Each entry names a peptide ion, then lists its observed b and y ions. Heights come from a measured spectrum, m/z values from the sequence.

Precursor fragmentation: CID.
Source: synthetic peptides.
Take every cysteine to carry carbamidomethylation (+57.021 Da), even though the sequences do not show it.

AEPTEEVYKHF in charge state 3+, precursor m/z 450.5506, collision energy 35
• 152.0762 [1%] y2²⁺
• 166.0863 [1%] y1
• 201.0870 [10%] b2
• 216.1237 [1%] y3²⁺
• 298.1397 [1%] b3
• 303.1452 [1%] y2
• 347.1896 [1%] y5²⁺
• 399.1874 [1%] b4
• 411.7109 [1%] y6²⁺
• 431.2401 [1%] y3
• 476.2322 [1%] y7²⁺
• 524.2533 [1%] b9²⁺
• 526.7560 [1%] y8²⁺
• 528.2300 [1%] b5
• 575.2824 [100%] y9²⁺
• 592.7828 [1%] b10²⁺
• 594.3035 [1%] y4
• 639.8037 [1%] y10²⁺
• 657.2726 [1%] b6
• 693.3719 [1%] y5
• 756.3410 [1%] b7
• 822.4145 [1%] y6
• 951.4570 [1%] y7

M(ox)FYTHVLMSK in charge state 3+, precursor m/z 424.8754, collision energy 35
• 147.1128 [6%] y1
• 183.0963 [3%] y3²⁺
• 234.1448 [4%] y2
• 239.6383 [1%] y4²⁺
• 289.1725 [8%] y5²⁺
• 295.1111 [14%] b2
• 348.6441 [17%] b5²⁺
• 357.7020 [10%] y6²⁺
• 365.1853 [15%] y3
• 398.1783 [21%] b6²⁺
• 408.2258 [62%] y7²⁺
• 454.7204 [3%] b7²⁺
• 458.1744 [6%] b3
• 478.2694 [23%] y4
• 489.7575 [100%] y8²⁺
• 520.2406 [4%] b8²⁺
• 559.2221 [7%] b4
• 563.2917 [64%] y9²⁺
• 577.3378 [19%] y5
• 696.2810 [6%] b5
• 714.3967 [3%] y6
• 795.3494 [1%] b6
• 815.4444 [1%] y7
• 908.4335 [1%] b7
• 978.5077 [1%] y8
• 1039.4740 [1%] b8

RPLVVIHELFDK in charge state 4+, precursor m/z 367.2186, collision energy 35
• 127.5842 [1%] b2²⁺
• 147.1128 [1%] y1
• 184.1263 [1%] b3²⁺
• 205.1077 [1%] y3²⁺
• 233.6604 [5%] b4²⁺
• 254.1611 [29%] b2
• 262.1397 [1%] y2
• 283.1947 [5%] b5²⁺
• 301.1641 [1%] y7³⁺
• 315.5274 [1%] b8³⁺
• 326.1711 [1%] y5²⁺
• 334.1869 [21%] y8³⁺
• 367.2097 [1%] y9³⁺
• 367.2452 [1%] b3
• 394.7005 [1%] y6²⁺
• 404.9044 [99%] y10³⁺
• 408.2661 [1%] b7²⁺
• 409.2082 [1%] y3
• 437.2553 [1%] y11³⁺
• 440.5872 [1%] b11³⁺
• 451.2425 [20%] y7²⁺
• 466.3136 [12%] b4
• 472.7874 [1%] b8²⁺
• 500.7767 [100%] y8²⁺
• 522.2922 [1%] y4
• 529.3295 [1%] b9²⁺
• 550.3110 [8%] y9²⁺
• 565.3820 [1%] b5
• 602.8637 [1%] b10²⁺
• 606.8530 [1%] y10²⁺
• 651.3348 [1%] y5
• 660.3771 [1%] b11²⁺
• 678.4661 [1%] b6
• 788.3937 [1%] y6
• 901.4778 [1%] y7

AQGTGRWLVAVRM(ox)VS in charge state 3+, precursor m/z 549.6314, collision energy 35
• 200.1030 [6%] b2
• 205.1183 [1%] y2
• 257.1244 [1%] b3
• 286.1510 [2%] b6²⁺
• 304.1653 [3%] y5²⁺
• 339.6838 [4%] y6²⁺
• 352.1537 [1%] y3
• 358.1721 [1%] b4
• 379.1906 [1%] b7²⁺
• 389.2180 [5%] y7²⁺
• 415.1936 [1%] b5
• 435.7327 [7%] b8²⁺
• 445.7600 [1%] y8²⁺
• 485.2669 [15%] b9²⁺
• 508.2548 [10%] y4
• 520.7855 [24%] b10²⁺
• 570.3196 [3%] b11²⁺
• 571.2947 [18%] b6
• 607.3232 [16%] y5
• 645.3610 [5%] y11²⁺
• 648.3702 [3%] b12²⁺
• 678.3604 [23%] y6
• 695.8848 [3%] y12²⁺
• 721.8879 [13%] b13²⁺
• 724.3956 [100%] y13²⁺
• 757.3740 [1%] b7
• 771.4221 [43%] b14²⁺
• 777.4287 [26%] y7
• 788.4249 [1%] y14²⁺
• 870.4581 [6%] b8
• 890.5128 [1%] y8
• 969.5265 [2%] b9
• 1040.5636 [1%] b10
• 1076.5922 [1%] y9

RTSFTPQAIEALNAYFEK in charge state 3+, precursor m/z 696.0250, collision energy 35
• 212.1155 [1%] y3²⁺
• 246.6319 [1%] b4²⁺
• 258.1561 [2%] b2
• 276.1554 [5%] y2
• 293.6472 [1%] y4²⁺
• 297.1557 [1%] b5²⁺
• 329.1658 [1%] y5²⁺
• 345.1881 [1%] b3
• 386.1872 [1%] y6²⁺
• 409.7114 [3%] b7²⁺
• 423.2238 [45%] y3
• 445.2299 [18%] b8²⁺
• 478.2478 [2%] y8²⁺
• 501.7720 [23%] b9²⁺
• 542.7691 [4%] y9²⁺
• 566.2933 [37%] b10²⁺
• 586.2871 [46%] y4
• 593.3042 [16%] b5
• 599.3112 [7%] y10²⁺
• 601.8118 [70%] b11²⁺
• 634.8297 [4%] y11²⁺
• 657.3243 [17%] y5
• 658.3539 [47%] b12²⁺
• 690.3569 [1%] b6
• 715.3754 [13%] b13²⁺
• 747.3854 [6%] y13²⁺
• 750.8939 [100%] b14²⁺
• 771.3672 [55%] y6
• 818.4155 [14%] b7
• 832.4255 [68%] b15²⁺
• 871.4434 [2%] y15²⁺
• 884.4512 [30%] y7
• 889.4526 [17%] b8
• 905.9598 [17%] b16²⁺
• 914.9594 [1%] y16²⁺
• 955.4883 [24%] y8
• 965.4833 [1%] y17²⁺
• 970.4811 [37%] b17²⁺
• 1002.5367 [7%] b9
• 1084.5310 [25%] y9
• 1131.5793 [2%] b10
• 1197.6150 [3%] y10
• 1202.6165 [2%] b11
• 1268.6521 [1%] y11
• 1315.7004 [1%] b12
• 1493.7634 [1%] y13

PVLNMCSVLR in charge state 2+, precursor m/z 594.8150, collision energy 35
• 175.1190 [3%] y1
• 197.1284 [19%] b2
• 288.2030 [8%] y2
• 310.2125 [11%] b3
• 387.2714 [14%] y3
• 424.2554 [10%] b4
• 440.2124 [2%] y7²⁺
• 474.3035 [12%] y4
• 496.7544 [9%] y8²⁺
• 546.2886 [5%] y9²⁺
• 555.2960 [16%] b5
• 634.3341 [36%] y5
• 715.3266 [3%] b6
• 765.3746 [28%] y6
• 802.3586 [15%] b7
• 879.4175 [58%] y7
• 901.4270 [3%] b8
• 992.5016 [100%] y8
• 1014.5111 [5%] b9
• 1091.5699 [6%] y9

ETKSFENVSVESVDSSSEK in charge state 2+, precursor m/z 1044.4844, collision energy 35
• 359.1925 [2%] b3
• 363.1874 [7%] y3
• 446.2245 [4%] b4
• 450.2195 [3%] y4
• 484.2144 [3%] y9²⁺
• 511.7431 [3%] b9²⁺
• 537.2515 [38%] y5
• 561.2773 [3%] b10²⁺
• 577.2646 [4%] y11²⁺
• 593.2930 [3%] b5
• 652.2784 [29%] y6
• 669.3146 [2%] b12²⁺
• 683.8203 [2%] y13²⁺
• 722.3356 [6%] b6
• 748.3416 [1%] y14²⁺
• 751.3469 [11%] y7
• 776.3623 [2%] b14²⁺
• 836.3785 [6%] b7
• 838.3788 [39%] y8
• 865.3918 [1%] y16²⁺
• 929.4393 [25%] y17²⁺
• 935.4469 [16%] b8
• 967.4214 [48%] y9
• 971.4316 [10%] b18²⁺
• 1022.4789 [19%] b9
• 1066.4899 [20%] y10
• 1121.5474 [10%] b10
• 1153.5219 [100%] y11
• 1250.5900 [13%] b11
• 1252.5903 [23%] y12
• 1337.6219 [1%] b12
• 1366.6333 [34%] y13
• 1436.6903 [4%] b13
• 1495.6758 [15%] y14
• 1551.7173 [19%] b14
• 1638.7494 [1%] b15
• 1642.7443 [9%] y15
• 1725.7814 [3%] b16
• 1729.7762 [13%] y16
• 1812.8134 [1%] b17
• 1941.8560 [1%] b18

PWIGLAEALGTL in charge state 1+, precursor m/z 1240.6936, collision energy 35
• 397.2234 [6%] b3
• 403.2551 [1%] y4
• 454.2449 [5%] b4
• 474.2922 [1%] y5
• 567.3289 [16%] b5
• 603.3348 [1%] y6
• 638.3661 [24%] b6
• 674.3719 [2%] y7
• 767.4086 [36%] b7
• 787.4560 [1%] y8
• 838.4457 [88%] b8
• 844.4775 [4%] y9
• 951.5298 [100%] b9
• 957.5615 [5%] y10
• 1008.5513 [37%] b10
• 1109.5990 [56%] b11
• 1143.6409 [1%] y11

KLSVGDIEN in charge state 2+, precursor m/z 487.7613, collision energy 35
• 242.1863 [10%] b2
• 243.1577 [5%] b5²⁺
• 262.1034 [9%] y2
• 329.2183 [11%] b3
• 357.2133 [4%] b7²⁺
• 375.1874 [10%] y3
• 421.7346 [21%] b8²⁺
• 428.2867 [28%] b4
• 485.3082 [1%] b5
• 490.2144 [1%] y4
• 547.2358 [12%] y5
• 600.3351 [21%] b6
• 646.3043 [8%] y6
• 713.4192 [41%] b7
• 733.3363 [8%] y7
• 842.4618 [100%] b8
• 846.4203 [11%] y8

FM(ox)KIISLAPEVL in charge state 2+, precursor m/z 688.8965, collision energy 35
• 231.1703 [4%] y2
• 295.1111 [4%] b2
• 360.2129 [1%] y3
• 423.2061 [3%] b3
• 425.2488 [1%] b7²⁺
• 457.2657 [83%] y4
• 509.2937 [1%] b9²⁺
• 528.3028 [63%] y5
• 536.2901 [8%] b4
• 573.8150 [12%] b10²⁺
• 623.3492 [26%] b11²⁺
• 641.3868 [4%] y6
• 649.3742 [45%] b5
• 728.4189 [24%] y7
• 736.4062 [7%] b6
• 841.5029 [7%] y8
• 849.4903 [64%] b7
• 920.5274 [100%] b8
• 954.5870 [3%] y9
• 1017.5801 [2%] b9
• 1082.6820 [8%] y10
• 1146.6228 [10%] b10
• 1229.7174 [1%] y11
• 1245.6912 [1%] b11

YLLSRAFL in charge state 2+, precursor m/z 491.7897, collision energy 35
• 277.1547 [38%] b2
• 279.1703 [6%] y2
• 297.1739 [1%] y5²⁺
• 317.1896 [1%] b5²⁺
• 350.2074 [1%] y3
• 352.7081 [1%] b6²⁺
• 353.7159 [3%] y6²⁺
• 390.2387 [7%] b3
• 410.2580 [1%] y7²⁺
• 426.2423 [19%] b7²⁺
• 477.2708 [2%] b4
• 506.3085 [3%] y4
• 593.3406 [24%] y5
• 633.3719 [3%] b5
• 704.4090 [10%] b6
• 706.4246 [100%] y6
• 819.5087 [3%] y7
• 851.4774 [17%] b7

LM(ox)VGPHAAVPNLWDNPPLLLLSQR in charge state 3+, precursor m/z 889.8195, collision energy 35
• 261.1267 [1%] b2
• 303.1775 [3%] y2
• 326.1678 [1%] b6²⁺
• 360.1952 [1%] b3
• 365.2345 [2%] y6²⁺
• 390.2096 [23%] y3
• 397.2049 [1%] b8²⁺
• 417.2166 [1%] b4
• 446.7391 [2%] b9²⁺
• 470.3029 [5%] y8²⁺
• 495.2655 [2%] b10²⁺
• 503.2936 [25%] y4
• 514.2694 [1%] b5
• 518.8293 [99%] y9²⁺
• 552.2869 [9%] b11²⁺
• 575.8508 [9%] y10²⁺
• 608.8290 [18%] b12²⁺
• 616.3777 [24%] y5
• 633.3643 [4%] y11²⁺
• 651.3283 [2%] b6
• 701.8687 [47%] b13²⁺
• 722.3654 [3%] b7
• 726.4039 [17%] y12²⁺
• 729.4617 [25%] y6
• 759.3821 [38%] b14²⁺
• 793.4025 [13%] b8
• 842.5458 [11%] y7
• 864.9299 [48%] b16²⁺
• 892.4709 [9%] b9
• 913.4564 [1%] b17²⁺
• 938.0280 [7%] y16²⁺
• 939.5986 [52%] y8
• 969.9984 [4%] b18²⁺
• 973.5466 [4%] y17²⁺
• 989.5237 [3%] b10
• 1026.5404 [31%] b19²⁺
• 1036.6514 [100%] y9
• 1077.5946 [3%] y19²⁺
• 1083.0824 [36%] b20²⁺
• 1103.5667 [9%] b11
• 1139.6245 [17%] b21²⁺
• 1150.6942 [29%] y10
• 1183.1405 [5%] b22²⁺
• 1204.1659 [5%] y22²⁺
• 1216.6506 [18%] b12
• 1265.7212 [24%] y11
• 1402.7300 [4%] b13
• 1451.8005 [6%] y12
• 1517.7570 [9%] b14
• 1564.8846 [1%] y13
• 1631.7999 [24%] b15
• 1775.9802 [1%] y15

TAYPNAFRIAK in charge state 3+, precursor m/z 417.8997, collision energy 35
• 147.1128 [1%] y1
• 166.1206 [1%] y3²⁺
• 173.0921 [7%] b2
• 218.1499 [1%] y2
• 244.1712 [1%] y4²⁺
• 317.7054 [1%] y5²⁺
• 331.2340 [1%] y3
• 336.1554 [2%] b3
• 353.2239 [1%] y6²⁺
• 410.2454 [1%] y7²⁺
• 433.2082 [1%] b4
• 458.7718 [19%] y8²⁺
• 461.2325 [1%] b8²⁺
• 487.3351 [1%] y4
• 517.7745 [1%] b9²⁺
• 540.3035 [100%] y9²⁺
• 547.2511 [1%] b5
• 553.2931 [1%] b10²⁺
• 575.8220 [5%] y10²⁺
• 618.2882 [1%] b6
• 634.4035 [1%] y5
• 705.4406 [1%] y6
• 765.3566 [1%] b7
• 819.4835 [1%] y7
• 916.5363 [1%] y8
• 921.4577 [1%] b8